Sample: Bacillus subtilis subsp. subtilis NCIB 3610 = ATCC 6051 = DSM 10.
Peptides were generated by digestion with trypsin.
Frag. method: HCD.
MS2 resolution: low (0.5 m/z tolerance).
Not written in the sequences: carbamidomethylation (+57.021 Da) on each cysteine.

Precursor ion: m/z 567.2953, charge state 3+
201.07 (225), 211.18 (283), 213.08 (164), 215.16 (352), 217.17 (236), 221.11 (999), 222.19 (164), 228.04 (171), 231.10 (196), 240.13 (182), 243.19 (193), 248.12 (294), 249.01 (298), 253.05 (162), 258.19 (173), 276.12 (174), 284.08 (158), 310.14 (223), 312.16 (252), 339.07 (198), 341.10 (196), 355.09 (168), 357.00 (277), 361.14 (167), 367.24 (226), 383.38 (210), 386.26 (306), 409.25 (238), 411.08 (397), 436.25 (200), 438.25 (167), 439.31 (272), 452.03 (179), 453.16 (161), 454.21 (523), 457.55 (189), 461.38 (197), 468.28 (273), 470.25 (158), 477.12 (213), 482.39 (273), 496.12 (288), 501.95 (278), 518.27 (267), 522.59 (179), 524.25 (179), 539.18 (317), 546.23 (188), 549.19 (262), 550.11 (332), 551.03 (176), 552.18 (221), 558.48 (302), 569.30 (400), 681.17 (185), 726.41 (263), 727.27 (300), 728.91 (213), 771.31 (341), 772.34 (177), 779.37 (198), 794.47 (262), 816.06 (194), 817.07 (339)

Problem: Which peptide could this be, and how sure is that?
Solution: TFWEHDIPVDVITK - 95%

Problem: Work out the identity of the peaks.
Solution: [(221.11, "a2"), (569.30, "y10++"), (771.31, "y7"), (386.26, "y7++"), (727.27, "b12++"), (249.01, "b2"), (248.12, "y2"), (726.41, "y12++"), (772.34, "y7 M+1"), (361.14, "y3")]

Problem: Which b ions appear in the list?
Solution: b2 and b12.

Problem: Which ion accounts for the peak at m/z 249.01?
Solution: That's b2 at m/z 249.01, in other words the first 2 residues (TF), charge 1+.

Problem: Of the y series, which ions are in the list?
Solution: y2, y3, y7, y10 and y12.

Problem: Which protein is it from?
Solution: Beta-galactosidase GanA (ganA, O07012), residues 434 to 447.